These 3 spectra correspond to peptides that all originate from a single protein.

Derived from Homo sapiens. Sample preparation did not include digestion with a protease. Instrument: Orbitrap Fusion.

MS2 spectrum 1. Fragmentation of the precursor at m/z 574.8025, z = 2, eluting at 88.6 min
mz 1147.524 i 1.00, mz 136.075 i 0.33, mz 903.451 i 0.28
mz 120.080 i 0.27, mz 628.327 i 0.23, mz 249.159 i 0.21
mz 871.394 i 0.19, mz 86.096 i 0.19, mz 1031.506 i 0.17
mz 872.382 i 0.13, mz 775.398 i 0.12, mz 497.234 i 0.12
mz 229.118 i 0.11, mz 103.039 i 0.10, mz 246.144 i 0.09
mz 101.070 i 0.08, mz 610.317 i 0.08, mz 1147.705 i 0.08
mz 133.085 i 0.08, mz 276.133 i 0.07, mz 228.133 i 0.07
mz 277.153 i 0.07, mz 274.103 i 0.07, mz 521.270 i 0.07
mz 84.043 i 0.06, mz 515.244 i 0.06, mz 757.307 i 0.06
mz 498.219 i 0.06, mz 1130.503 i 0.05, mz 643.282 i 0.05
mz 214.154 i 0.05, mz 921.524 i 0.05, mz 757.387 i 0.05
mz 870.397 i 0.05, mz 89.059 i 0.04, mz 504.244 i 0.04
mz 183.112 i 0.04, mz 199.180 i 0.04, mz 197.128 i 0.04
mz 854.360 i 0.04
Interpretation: QLSADIFQQV - firm, 99%
Assigned peaks:
mz 1147.524 i 1.00 label unknown, mz 136.075 i 0.33 label unknown, mz 903.451 i 0.28 label b8
mz 120.080 i 0.27 label F immonium, mz 628.327 i 0.23 label b6, mz 249.159 i 0.21 label unknown
mz 871.394 i 0.19 label unknown, mz 86.096 i 0.19 label L/I immonium, mz 1031.506 i 0.17 label b9
mz 872.382 i 0.13 label unknown, mz 775.398 i 0.12 label b7, mz 497.234 i 0.12 label b5-H2O
mz 229.118 i 0.11 label y2-NH3, mz 103.039 i 0.10 label unknown, mz 246.144 i 0.09 label y2
mz 101.070 i 0.08 label a1, mz 610.317 i 0.08 label b6-H2O, mz 1147.705 i 0.08 label unknown
mz 133.085 i 0.08 label unknown, mz 276.133 i 0.07 label int FQ, mz 228.133 i 0.07 label y2-H2O
mz 277.153 i 0.07 label unknown, mz 274.103 i 0.07 label int SAD, mz 521.270 i 0.07 label y4
mz 84.043 i 0.06 label Q-NH3 immonium, mz 515.244 i 0.06 label b5, mz 757.307 i 0.06 label unknown
mz 498.219 i 0.06 label b5-NH3, mz 1130.503 i 0.05 label unknown, mz 643.282 i 0.05 label unknown
mz 214.154 i 0.05 label a2, mz 921.524 i 0.05 label unknown, mz 757.387 i 0.05 label b7-H2O
mz 870.397 i 0.05 label unknown, mz 89.059 i 0.04 label unknown, mz 504.244 i 0.04 label y4-NH3
mz 183.112 i 0.04 label unknown, mz 199.180 i 0.04 label unknown, mz 197.128 i 0.04 label unknown
mz 854.360 i 0.04 label unknown

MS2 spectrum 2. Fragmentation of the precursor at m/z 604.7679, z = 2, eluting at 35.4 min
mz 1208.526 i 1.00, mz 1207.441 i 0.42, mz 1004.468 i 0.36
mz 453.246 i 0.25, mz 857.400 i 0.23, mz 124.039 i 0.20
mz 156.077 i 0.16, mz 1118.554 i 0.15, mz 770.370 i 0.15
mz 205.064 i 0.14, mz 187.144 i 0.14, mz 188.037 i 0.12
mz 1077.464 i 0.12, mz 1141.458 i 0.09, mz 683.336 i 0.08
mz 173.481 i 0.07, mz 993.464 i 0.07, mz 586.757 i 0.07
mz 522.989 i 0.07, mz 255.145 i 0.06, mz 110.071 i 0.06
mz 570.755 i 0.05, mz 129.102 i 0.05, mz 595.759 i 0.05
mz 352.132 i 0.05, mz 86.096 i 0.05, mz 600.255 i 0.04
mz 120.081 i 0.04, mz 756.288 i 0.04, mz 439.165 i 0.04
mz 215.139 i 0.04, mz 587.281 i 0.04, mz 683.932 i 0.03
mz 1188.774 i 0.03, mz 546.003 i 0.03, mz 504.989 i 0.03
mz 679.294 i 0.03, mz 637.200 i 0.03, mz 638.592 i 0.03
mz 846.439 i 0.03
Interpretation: GM[+15.9949]FSSTEPTVH - firm, 99%
Assigned peaks:
mz 1208.526 i 1.00 label prec, mz 1207.441 i 0.42 label unknown, mz 1004.468 i 0.36 label y9
mz 453.246 i 0.25 label y4, mz 857.400 i 0.23 label y8, mz 124.039 i 0.20 label unknown
mz 156.077 i 0.16 label y1, mz 1118.554 i 0.15 label unknown, mz 770.370 i 0.15 label y7
mz 205.064 i 0.14 label b2, mz 187.144 i 0.14 label unknown, mz 188.037 i 0.12 label unknown
mz 1077.464 i 0.12 label unknown, mz 1141.458 i 0.09 label unknown, mz 683.336 i 0.08 label y6
mz 173.481 i 0.07 label unknown, mz 993.464 i 0.07 label unknown, mz 586.757 i 0.07 label unknown
mz 522.989 i 0.07 label unknown, mz 255.145 i 0.06 label y2, mz 110.071 i 0.06 label H immonium
mz 570.755 i 0.05 label unknown, mz 129.102 i 0.05 label unknown, mz 595.759 i 0.05 label prec-H2O++
mz 352.132 i 0.05 label b3, mz 86.096 i 0.05 label unknown, mz 600.255 i 0.04 label unknown
mz 120.081 i 0.04 label F immonium, mz 756.288 i 0.04 label b7, mz 439.165 i 0.04 label b4
mz 215.139 i 0.04 label unknown, mz 587.281 i 0.04 label unknown, mz 683.932 i 0.03 label unknown
mz 1188.774 i 0.03 label unknown, mz 546.003 i 0.03 label unknown, mz 504.989 i 0.03 label unknown
mz 679.294 i 0.03 label unknown, mz 637.200 i 0.03 label unknown, mz 638.592 i 0.03 label unknown
mz 846.439 i 0.03 label unknown

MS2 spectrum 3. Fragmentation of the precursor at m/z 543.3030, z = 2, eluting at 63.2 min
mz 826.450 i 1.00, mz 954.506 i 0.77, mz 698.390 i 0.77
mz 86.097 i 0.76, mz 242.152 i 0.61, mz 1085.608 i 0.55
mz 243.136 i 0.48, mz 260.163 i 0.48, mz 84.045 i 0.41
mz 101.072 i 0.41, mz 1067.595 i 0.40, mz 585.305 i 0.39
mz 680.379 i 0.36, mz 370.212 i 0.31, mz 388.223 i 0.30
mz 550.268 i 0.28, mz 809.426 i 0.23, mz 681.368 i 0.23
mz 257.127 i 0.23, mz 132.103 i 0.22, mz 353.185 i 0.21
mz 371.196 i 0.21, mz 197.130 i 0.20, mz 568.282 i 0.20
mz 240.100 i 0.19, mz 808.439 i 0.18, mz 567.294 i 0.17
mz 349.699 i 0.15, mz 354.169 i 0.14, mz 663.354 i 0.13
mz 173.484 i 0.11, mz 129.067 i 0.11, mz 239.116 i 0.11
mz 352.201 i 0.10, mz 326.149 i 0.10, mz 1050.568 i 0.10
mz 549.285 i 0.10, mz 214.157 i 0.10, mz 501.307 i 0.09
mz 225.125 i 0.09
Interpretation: QLQNTIQQL - firm, 99%
Assigned peaks:
mz 826.450 i 1.00 label b7, mz 954.506 i 0.77 label b8, mz 698.390 i 0.77 label b6
mz 86.097 i 0.76 label L/I immonium, mz 242.152 i 0.61 label b2, mz 1085.608 i 0.55 label prec
mz 243.136 i 0.48 label y2-NH3, mz 260.163 i 0.48 label y2, mz 84.045 i 0.41 label Q-NH3 immonium
mz 101.072 i 0.41 label a1, mz 1067.595 i 0.40 label unknown, mz 585.305 i 0.39 label b5
mz 680.379 i 0.36 label b6-H2O, mz 370.212 i 0.31 label b3, mz 388.223 i 0.30 label y3
mz 550.268 i 0.28 label unknown, mz 809.426 i 0.23 label b7-NH3, mz 681.368 i 0.23 label b6-NH3
mz 257.127 i 0.23 label int QQ, mz 132.103 i 0.22 label y1, mz 353.185 i 0.21 label b3-NH3
mz 371.196 i 0.21 label y3-NH3, mz 197.130 i 0.20 label unknown, mz 568.282 i 0.20 label b5-NH3
mz 240.100 i 0.19 label unknown, mz 808.439 i 0.18 label b7-H2O, mz 567.294 i 0.17 label b5-H2O
mz 349.699 i 0.15 label unknown, mz 354.169 i 0.14 label unknown, mz 663.354 i 0.13 label unknown
mz 173.484 i 0.11 label unknown, mz 129.067 i 0.11 label unknown, mz 239.116 i 0.11 label unknown
mz 352.201 i 0.10 label b3-H2O, mz 326.149 i 0.10 label unknown, mz 1050.568 i 0.10 label unknown
mz 549.285 i 0.10 label unknown, mz 214.157 i 0.10 label a2, mz 501.307 i 0.09 label y4
mz 225.125 i 0.09 label b2-NH3

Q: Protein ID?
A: Nuclear factor of activated T-cells 5 (NFAT5, O94916).